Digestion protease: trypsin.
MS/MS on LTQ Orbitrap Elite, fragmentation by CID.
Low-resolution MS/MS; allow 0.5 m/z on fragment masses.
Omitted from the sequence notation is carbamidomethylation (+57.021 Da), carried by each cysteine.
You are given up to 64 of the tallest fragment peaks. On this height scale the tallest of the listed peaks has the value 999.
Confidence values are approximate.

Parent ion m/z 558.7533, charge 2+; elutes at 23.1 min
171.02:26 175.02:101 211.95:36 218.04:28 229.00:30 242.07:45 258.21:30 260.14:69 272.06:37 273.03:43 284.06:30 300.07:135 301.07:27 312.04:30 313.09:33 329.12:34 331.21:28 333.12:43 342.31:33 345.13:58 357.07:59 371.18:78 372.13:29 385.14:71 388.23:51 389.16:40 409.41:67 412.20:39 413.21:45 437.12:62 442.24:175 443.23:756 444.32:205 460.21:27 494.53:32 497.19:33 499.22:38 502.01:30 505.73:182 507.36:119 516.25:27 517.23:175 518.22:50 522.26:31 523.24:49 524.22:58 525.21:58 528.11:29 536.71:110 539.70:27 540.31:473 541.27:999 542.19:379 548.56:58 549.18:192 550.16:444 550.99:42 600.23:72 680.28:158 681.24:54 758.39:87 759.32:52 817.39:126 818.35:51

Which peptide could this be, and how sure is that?
NNAHYPNMR (very high, 99%)

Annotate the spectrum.
175.02 → y1
211.95 → b2-NH3
229.00 → b2
272.06 → a3
300.07 → b3
437.12 → b4
499.22 → y4-H2O
517.23 → y4
518.22 → y4 M+1
600.23 → b5
680.28 → y5
681.24 → y5 M+1
817.39 → y6
818.35 → y6 M+1

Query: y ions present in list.
y1, y4, y5 and y6.

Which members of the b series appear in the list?
b2, b3, b4 and b5.

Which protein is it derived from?
DUF1795 domain-containing protein (HNR31_001470, A0A7V9Z639), residues 354 to 362.